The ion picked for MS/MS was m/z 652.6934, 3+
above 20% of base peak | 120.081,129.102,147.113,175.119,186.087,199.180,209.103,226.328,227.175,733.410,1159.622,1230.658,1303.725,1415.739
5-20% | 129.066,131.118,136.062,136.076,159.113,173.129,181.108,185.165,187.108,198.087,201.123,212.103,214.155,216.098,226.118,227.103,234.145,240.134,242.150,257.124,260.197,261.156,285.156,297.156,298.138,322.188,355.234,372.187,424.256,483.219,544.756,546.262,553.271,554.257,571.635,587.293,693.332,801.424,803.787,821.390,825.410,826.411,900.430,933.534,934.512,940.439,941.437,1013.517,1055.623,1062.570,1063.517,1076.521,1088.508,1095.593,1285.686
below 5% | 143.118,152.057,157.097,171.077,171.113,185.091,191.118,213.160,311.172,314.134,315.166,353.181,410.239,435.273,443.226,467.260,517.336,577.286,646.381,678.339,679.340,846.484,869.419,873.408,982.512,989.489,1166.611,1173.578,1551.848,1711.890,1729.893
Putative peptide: LLQSVGQAPESISEKELK - secure
Modifications: none
Chemical formula: C85H146N22O30
Precursor error: +0.4 ppm
Bond coverage: 12 of 17
Order not fixed by the main ion series: S4-V5, G6-Q7, S11-I12, K15-E16
Peak labels:
mz,ion
147.113,y1+
260.197,y2+
517.336,y4+
646.381,y5+
733.410,y6+
933.534,y8+
1062.570,y9+
1159.622,y10+
1230.658,y11+
1415.739,y13+
801.424,y15++
1729.893,y16+
227.175,b2+
355.234,b3+
129.102,y1-H2O+
1711.890,y16-H2O+
424.256,b4-H2O+
199.180,a2+
257.124,internal GQA
285.156,internal VGQ
297.156,internal QAP
298.138,internal APE
314.134,internal PES
315.166,internal QSV
372.187,internal QSVG

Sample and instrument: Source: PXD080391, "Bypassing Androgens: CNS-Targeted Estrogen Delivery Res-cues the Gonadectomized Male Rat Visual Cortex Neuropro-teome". Sampled organism(s): Rattus norvegicus. The sample: strain: Brown Norway; material: visual cortex. The protein sample was treated with trypsin for digestion. The mass spectrometer was Orbitrap Exploris 480.